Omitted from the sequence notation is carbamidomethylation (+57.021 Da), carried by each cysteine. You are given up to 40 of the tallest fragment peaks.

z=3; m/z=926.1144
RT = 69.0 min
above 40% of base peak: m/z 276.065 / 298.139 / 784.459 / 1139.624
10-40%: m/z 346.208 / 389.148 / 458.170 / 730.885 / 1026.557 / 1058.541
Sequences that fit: {"DCISWVGDEGEFK(gg)LNQPELVAQK": 0.90}
PTMs: a diglycine remnant of ubiquitin on K13
Error: +1.4 ppm
Explained intensity: 77%
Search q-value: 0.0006
Precursor neutral mass: 2775.321 Da
Residues the ladder does not order: D1-C2, S4-K13, N15-Q16, P17-V20, A21-K23
Fragment assignments:
276.07: b2
346.21: y3
389.15: b3
458.17: b4-H2O
784.46: y7
1026.56: y9
1139.62: y10

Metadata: Sampled organism(s): Mus musculus. Digestion protease: trypsin. The peptide ions were fragmented by HCD; the mass spectrometer was Q Exactive.